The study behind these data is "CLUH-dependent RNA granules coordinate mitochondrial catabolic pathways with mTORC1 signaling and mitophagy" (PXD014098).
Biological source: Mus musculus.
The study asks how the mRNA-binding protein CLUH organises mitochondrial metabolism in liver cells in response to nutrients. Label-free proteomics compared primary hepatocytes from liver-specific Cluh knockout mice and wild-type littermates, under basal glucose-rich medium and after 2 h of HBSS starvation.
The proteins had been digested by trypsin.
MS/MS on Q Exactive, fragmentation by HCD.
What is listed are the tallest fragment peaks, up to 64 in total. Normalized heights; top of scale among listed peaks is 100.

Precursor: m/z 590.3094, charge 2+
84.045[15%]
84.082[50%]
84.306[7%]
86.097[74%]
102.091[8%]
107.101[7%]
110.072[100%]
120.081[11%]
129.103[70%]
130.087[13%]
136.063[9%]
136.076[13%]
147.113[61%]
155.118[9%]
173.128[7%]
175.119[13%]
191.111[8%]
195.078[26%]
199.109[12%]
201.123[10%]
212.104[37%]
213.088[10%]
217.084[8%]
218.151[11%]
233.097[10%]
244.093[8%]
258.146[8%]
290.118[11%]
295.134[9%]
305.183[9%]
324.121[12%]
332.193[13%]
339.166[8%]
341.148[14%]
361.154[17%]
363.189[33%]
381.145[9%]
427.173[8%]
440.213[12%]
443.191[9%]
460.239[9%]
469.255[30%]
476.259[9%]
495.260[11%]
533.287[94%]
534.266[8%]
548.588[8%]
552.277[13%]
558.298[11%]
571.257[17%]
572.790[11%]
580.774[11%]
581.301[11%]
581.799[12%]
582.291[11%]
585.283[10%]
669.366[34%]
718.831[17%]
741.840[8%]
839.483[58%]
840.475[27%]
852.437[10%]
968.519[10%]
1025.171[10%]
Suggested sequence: NPEGLSLHNAK
Match confidence: 0.99
PTMs: none
Molecular formula: C50H82N16O17
Error: -0.1 ppm
Matched intensity: 63%
Bond coverage: 8 of 10
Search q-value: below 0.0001
Protein match: Zinc fingers and homeoboxes protein 3 (Zhx3, Q8C0Q2)
Location: 120-130
Organism: Mus musculus
Measured neutral mass: 1178.604 Da
Order not shown by the fragments: G4-L5, S6-L7
Annotated peaks:
110.072: imm. H
533.287: y10++
86.097: imm. L/I
129.103: y1-H2O
147.113: y1
839.483: y8
84.082: imm. K-NH3
212.104: b2
669.366: y6
469.255: y4
195.078: b2-NH3
84.045: imm. E-H2O
341.148: b3
332.193: y3
130.087: y1-NH3
324.121: b3-NH3
581.799: precursor-NH3++
581.301: precursor-H2O++
218.151: y2
968.519: y9
201.123: y2-NH3
381.145: b4-NH3
258.146: internal GLS